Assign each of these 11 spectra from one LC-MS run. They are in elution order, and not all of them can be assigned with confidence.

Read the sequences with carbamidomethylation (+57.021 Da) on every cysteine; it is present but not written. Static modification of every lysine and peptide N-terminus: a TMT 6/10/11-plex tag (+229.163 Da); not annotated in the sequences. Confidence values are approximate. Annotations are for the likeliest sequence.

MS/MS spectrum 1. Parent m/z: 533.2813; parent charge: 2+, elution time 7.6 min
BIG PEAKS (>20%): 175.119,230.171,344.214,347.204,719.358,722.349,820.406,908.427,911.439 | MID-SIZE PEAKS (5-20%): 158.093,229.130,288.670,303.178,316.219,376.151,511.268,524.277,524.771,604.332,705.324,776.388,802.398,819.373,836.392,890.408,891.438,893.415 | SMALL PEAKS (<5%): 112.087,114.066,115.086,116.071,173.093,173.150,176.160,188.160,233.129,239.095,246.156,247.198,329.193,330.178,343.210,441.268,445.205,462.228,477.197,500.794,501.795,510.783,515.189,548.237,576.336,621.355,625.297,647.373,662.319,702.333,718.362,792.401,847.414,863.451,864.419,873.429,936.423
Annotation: 175.119 y1, 246.156 y2, 347.204 y3, 462.228 y4, 625.297 y5, 722.349 y6, 344.214 b1, 441.268 b2, 604.332 b3, 719.358 b4, 820.406 b5, 891.438 b6, 158.093 y1-NH3, 229.130 y2-NH3, 329.193 y3-H2O, 330.178 y3-NH3, 445.205 y4-NH3, 705.324 y6-NH3, 702.333 b4-NH3, 802.398 b5-H2O, 873.429 b6-H2O, 316.219 a1, 576.336 a3, 863.451 a6, 524.277 prec-H2O²⁺, 524.771 prec-NH3²⁺, 173.093 internal-TA, 376.151 internal-PYD, 477.197 internal-PYDT, 548.237 internal-PYDTA, 112.087 R-NH3 immonium, 230.171 whole tag
Best candidate: NPYDTAR
Reliability: 0.95

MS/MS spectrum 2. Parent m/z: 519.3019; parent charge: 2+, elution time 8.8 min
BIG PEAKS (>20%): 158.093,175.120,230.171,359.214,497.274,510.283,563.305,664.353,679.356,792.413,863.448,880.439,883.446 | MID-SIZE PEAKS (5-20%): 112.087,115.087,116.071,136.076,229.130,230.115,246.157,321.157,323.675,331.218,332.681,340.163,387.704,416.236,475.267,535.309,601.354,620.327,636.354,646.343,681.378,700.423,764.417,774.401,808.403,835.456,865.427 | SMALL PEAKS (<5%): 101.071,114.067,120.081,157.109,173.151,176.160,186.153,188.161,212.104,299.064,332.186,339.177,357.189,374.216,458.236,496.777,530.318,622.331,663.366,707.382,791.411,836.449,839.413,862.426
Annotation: 175.120 y1, 636.354 y6, 707.382 y7, 331.218 b1, 530.318 b4, 601.354 b5, 700.423 b6, 157.109 y1-H2O, 158.093 y1-NH3, 321.157 y2-NH3, 112.087 R-NH3 immonium, 136.076 Y immonium, 230.171 whole tag
Best candidate: TAAGAVYR
Reliability: 0.90
Another precursor seems to contribute: EGFTQAR [z=2] - 246.157 y2, 374.216 y3, 416.236 b2, 475.267 y4, 563.305 b3, 622.331 y5, 664.353 b4, 679.356 y6, 792.413 b5, 863.448 b6

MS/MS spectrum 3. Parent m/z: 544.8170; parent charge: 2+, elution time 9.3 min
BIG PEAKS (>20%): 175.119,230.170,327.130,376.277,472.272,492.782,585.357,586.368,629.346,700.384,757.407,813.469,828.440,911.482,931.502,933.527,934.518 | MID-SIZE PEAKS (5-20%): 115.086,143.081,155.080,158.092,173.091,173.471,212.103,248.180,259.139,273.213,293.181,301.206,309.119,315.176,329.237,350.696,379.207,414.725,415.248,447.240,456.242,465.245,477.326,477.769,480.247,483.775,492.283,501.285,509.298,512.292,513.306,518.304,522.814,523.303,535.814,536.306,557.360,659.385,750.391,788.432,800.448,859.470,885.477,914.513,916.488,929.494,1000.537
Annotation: 175.119 y1, 659.385 y6, 788.432 y7, 301.206 b1, 501.285 b3, 629.346 b4, 700.384 b5, 813.469 b6, 914.513 b7, 158.092 y1-NH3, 259.139 y2-NH3, 273.213 a1, 535.814 prec-H2O²⁺, 536.306 prec-NH3²⁺, 230.170 whole tag
Best candidate: AEAQALTR
Reliability: 0.95

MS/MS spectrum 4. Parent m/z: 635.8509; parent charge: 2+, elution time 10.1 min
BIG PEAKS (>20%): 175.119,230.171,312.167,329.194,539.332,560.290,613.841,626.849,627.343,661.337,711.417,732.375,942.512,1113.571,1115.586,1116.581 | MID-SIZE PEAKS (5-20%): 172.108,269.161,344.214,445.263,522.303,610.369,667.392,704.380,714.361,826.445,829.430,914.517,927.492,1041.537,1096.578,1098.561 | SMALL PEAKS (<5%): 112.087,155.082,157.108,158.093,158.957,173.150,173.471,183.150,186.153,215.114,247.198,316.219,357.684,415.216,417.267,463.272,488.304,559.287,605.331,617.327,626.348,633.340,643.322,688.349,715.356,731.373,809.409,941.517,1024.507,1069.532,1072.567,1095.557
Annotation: none made
Best candidate: unassigned

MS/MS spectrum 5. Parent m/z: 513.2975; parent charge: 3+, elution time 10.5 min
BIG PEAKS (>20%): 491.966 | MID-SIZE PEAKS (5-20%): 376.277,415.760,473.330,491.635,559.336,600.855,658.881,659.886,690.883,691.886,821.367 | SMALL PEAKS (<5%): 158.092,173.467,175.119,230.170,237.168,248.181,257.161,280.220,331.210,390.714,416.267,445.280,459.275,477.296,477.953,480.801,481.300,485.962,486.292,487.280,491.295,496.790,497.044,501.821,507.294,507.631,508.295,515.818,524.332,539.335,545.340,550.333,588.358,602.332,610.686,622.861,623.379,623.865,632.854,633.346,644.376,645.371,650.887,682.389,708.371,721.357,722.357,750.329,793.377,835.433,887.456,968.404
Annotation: 175.119 y1, 708.371 y6, 415.760 b4²⁺, 459.275 b5²⁺, 515.818 b6²⁺, 559.336 b7²⁺, 632.854 b8²⁺, 682.389 b9²⁺, 158.092 y1-NH3, 257.161 y2-NH3, 644.376 y6-CH4SO, 887.456 y9-CH4SO, 550.333 b7-H2O²⁺, 491.966 prec-CH4SO³⁺, 507.294 prec-H2O³⁺, 230.170 whole tag, 507.631 prec-H2O³⁺ 13C
Best candidate: KAGDSLSM[+15.9949]VR
Reliability: 0.75

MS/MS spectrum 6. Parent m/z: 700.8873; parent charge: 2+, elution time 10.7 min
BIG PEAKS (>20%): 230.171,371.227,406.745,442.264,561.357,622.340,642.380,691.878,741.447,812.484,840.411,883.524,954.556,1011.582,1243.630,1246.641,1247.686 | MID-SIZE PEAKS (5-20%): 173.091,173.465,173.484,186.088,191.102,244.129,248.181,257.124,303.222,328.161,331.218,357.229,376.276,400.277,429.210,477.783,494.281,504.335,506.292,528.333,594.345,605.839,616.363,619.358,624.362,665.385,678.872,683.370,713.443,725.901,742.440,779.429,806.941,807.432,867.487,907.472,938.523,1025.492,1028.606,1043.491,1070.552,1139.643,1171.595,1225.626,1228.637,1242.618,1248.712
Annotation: none made
Best candidate: no reliable match

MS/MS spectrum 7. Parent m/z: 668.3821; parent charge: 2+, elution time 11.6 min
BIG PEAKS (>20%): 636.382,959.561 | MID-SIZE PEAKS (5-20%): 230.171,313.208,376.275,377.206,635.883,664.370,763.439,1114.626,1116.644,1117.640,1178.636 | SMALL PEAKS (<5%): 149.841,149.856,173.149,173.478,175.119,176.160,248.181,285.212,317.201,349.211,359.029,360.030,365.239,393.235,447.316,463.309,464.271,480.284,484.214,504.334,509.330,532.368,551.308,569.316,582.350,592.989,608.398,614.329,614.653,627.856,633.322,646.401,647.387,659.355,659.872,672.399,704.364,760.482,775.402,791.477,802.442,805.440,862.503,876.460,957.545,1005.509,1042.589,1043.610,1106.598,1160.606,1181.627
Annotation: 376.275 y1, 504.334 y2, 664.370 y3, 763.439 y4, 862.503 y5, 959.561 y6, 480.284 y6²⁺, 377.206 b1, 672.399 b4, 509.330 b3-CH4SO, 608.398 b4-CH4SO, 349.211 a1, 636.382 prec-CH4SO²⁺, 659.872 prec-NH3²⁺, 230.171 whole tag
Best candidate: M[+15.9949]PVVCQK
Reliability: 0.95

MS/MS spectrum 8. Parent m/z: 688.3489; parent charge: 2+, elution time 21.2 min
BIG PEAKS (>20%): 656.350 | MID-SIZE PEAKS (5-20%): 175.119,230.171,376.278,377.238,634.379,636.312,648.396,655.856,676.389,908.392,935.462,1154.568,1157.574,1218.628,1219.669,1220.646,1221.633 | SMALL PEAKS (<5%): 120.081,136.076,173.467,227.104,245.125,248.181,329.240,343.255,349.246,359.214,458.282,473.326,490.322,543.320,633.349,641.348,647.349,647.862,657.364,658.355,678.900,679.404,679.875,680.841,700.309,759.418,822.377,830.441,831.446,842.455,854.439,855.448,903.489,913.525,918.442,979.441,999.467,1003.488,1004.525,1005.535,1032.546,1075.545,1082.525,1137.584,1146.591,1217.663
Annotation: 175.119 y1, 700.309 y6, 999.467 y9, 377.238 b1, 490.322 b2, 676.389 b4, 245.125 y2-NH3, 636.312 y6-CH4SO, 822.377 y8-CH4SO, 935.462 y9-CH4SO, 1137.584 b9-CH4SO, 349.246 a1, 648.396 a4, 656.350 prec-CH4SO²⁺, 120.081 F immonium, 230.171 whole tag
Best candidate: FLADM[+15.9949]GSFSR
Reliability: 0.50

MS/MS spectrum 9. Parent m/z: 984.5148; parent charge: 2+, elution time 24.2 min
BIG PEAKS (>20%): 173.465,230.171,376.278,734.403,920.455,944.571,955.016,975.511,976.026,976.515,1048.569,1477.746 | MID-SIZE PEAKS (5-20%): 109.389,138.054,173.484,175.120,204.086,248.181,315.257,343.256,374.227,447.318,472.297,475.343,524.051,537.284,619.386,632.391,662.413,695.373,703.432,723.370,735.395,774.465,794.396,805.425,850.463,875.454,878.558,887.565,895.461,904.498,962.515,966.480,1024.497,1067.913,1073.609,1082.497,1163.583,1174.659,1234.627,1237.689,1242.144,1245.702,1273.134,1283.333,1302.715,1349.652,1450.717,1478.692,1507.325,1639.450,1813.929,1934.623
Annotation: 376.278 y1, 475.343 y2, 619.386 y4, 850.463 y6, 1048.569 y8, 1163.583 y9, 1234.627 y10, 1349.652 y11, 343.256 b1, 472.297 b2, 734.403 b4, 805.425 b5, 920.455 b6, 1478.692 y12-H2O, 315.257 a1, 975.511 prec-H2O²⁺, 230.171 whole tag
Best candidate: IEFDADPTCAGSVK
Reliability: 0.99

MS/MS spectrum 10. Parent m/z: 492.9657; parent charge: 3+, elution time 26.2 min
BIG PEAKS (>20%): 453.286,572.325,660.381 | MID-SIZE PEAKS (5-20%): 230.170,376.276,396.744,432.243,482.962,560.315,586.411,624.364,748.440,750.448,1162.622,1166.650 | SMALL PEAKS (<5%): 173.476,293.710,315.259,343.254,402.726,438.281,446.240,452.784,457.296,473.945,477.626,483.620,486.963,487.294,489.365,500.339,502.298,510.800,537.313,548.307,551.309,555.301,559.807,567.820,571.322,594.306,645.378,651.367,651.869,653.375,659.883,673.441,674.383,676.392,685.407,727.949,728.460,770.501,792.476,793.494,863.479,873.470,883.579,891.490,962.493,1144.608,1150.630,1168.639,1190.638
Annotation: none made
Best candidate: unknown

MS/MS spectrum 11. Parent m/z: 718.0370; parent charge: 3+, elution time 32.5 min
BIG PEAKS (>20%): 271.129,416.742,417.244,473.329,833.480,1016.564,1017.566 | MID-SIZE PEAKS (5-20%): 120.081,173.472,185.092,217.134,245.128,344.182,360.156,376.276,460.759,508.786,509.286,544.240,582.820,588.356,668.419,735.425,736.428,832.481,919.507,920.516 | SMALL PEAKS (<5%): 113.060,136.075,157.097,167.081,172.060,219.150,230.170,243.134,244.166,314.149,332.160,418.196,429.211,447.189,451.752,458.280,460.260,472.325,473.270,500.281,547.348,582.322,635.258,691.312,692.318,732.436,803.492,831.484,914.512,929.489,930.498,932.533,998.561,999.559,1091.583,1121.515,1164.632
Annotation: none made
Best candidate: unidentified

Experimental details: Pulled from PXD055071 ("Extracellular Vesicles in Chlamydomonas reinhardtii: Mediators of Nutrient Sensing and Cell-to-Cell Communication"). The sample was taken from Chlamydomonas reinhardtii. Experimental condition: material: extracellular vesicles from culture medium. Digestion enzyme: trypsin. Tandem mass spectra were obtained on Orbitrap Fusion by means of HCD fragmentation.